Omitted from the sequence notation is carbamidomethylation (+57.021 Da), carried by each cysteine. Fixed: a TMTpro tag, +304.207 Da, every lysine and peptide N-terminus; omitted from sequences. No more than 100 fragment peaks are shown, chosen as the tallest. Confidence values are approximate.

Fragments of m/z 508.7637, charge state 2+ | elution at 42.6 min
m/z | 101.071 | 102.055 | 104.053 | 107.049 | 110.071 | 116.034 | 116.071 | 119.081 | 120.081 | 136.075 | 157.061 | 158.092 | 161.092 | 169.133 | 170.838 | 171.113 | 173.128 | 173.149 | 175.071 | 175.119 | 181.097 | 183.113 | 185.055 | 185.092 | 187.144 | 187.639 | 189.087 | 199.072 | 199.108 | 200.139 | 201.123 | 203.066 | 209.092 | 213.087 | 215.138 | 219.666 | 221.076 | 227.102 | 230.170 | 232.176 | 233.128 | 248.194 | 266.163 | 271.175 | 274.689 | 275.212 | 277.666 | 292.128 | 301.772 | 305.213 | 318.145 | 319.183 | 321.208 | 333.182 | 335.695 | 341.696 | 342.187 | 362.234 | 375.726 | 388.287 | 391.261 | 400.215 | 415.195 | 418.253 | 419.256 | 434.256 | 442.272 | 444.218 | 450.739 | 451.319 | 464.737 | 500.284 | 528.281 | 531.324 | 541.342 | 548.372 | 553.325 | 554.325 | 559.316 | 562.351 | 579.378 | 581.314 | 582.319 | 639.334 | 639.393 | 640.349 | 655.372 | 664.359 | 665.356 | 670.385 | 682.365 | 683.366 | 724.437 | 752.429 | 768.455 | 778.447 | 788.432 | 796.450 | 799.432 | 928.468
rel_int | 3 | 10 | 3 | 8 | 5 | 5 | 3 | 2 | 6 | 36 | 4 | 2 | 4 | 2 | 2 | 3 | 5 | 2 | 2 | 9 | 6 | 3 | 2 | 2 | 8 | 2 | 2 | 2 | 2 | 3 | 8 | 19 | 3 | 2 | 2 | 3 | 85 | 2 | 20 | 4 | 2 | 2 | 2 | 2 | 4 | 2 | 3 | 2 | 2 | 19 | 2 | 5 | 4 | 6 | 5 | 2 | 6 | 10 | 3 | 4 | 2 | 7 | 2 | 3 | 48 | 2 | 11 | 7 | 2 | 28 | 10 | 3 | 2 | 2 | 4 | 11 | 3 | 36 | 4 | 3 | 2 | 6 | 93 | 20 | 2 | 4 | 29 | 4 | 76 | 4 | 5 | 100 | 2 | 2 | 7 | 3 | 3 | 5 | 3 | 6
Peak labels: y2 +SD 221.076; b1 +G 362.234; b2 +G 419.256; b3 +Y 582.319; b4 +T 683.366; b5 +I 796.450; y1-H2O 116.034; y2-H2O 203.066; b4-H2O 665.356; b5-H2O 778.447; a2 391.261; a3 554.325; a4 655.372; a5 768.455; IS-CO internal 173.128; IS-H2O internal 183.113; TI-CO internal 187.144; IS internal 201.123; TI internal 215.138; Y immonium 136.075; intact tag 305.213
Shortlist: {"GGYTISD": "90%"}
Modifications: only the fixed ones
Theoretical neutral mass: 1015.5147 Da
Precursor mass error: -1.8 ppm
Matched intensity: 63%
Backbone bonds with an ion: 5 of 6
Precursor neutral mass: 1015.513 Da
Residues whose order the peaks leave open: S6-D7

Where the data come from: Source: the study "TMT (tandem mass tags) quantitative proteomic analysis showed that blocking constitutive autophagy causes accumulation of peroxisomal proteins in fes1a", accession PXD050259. The sample was prepared from Arabidopsis thaliana. Protease used: trypsin. Note that the data were acquired on Q Exactive HF with HCD fragmentation.